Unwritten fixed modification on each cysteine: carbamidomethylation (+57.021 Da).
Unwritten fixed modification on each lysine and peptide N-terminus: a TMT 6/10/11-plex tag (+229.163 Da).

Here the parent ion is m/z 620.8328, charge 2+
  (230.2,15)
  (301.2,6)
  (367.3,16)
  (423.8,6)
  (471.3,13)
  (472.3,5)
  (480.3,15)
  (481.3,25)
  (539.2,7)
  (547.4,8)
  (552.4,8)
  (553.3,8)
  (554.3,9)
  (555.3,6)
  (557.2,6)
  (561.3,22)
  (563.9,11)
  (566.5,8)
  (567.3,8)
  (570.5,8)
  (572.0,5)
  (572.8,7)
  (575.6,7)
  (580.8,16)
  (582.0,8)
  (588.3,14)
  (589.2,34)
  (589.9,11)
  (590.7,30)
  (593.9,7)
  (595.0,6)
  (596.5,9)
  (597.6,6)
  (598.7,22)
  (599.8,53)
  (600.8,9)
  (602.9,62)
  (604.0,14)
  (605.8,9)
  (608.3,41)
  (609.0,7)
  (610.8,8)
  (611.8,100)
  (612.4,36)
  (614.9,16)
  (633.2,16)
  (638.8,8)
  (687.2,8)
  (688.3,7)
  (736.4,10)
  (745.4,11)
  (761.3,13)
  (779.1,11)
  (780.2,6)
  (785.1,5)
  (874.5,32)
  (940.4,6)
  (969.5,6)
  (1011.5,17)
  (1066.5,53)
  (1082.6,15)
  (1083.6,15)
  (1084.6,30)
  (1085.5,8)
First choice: HIQQTNDR (very likely, 95%)
Mods: only the fixed ones; Formula: C48[13C]4H86N17[15N]O17; Calculated monoisotopic mass: 1239.6523 Da; Bonds covered: 5 of 7; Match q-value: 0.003; Taxon: Rattus norvegicus; Observed mass: 1239.651 Da
Annotated peaks: 633.2 -> y5, 761.3 -> y6, 874.5 -> y7, 367.3 -> b1, 480.3 -> b2, 608.3 -> b3, 736.4 -> b4, 1066.5 -> b7, 611.8 -> parent-18^2+

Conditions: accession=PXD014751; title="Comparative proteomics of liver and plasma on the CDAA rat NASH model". Species of origin: Rattus norvegicus. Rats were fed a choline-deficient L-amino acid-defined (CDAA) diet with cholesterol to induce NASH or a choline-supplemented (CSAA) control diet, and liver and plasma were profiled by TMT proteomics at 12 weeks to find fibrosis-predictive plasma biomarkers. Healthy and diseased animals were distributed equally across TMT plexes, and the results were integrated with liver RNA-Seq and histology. Protease used: trypsin. Fragmentation: CID; instrument: Orbitrap Fusion Lumos. Fragments were measured at unit resolution, so match them within 0.5 m/z.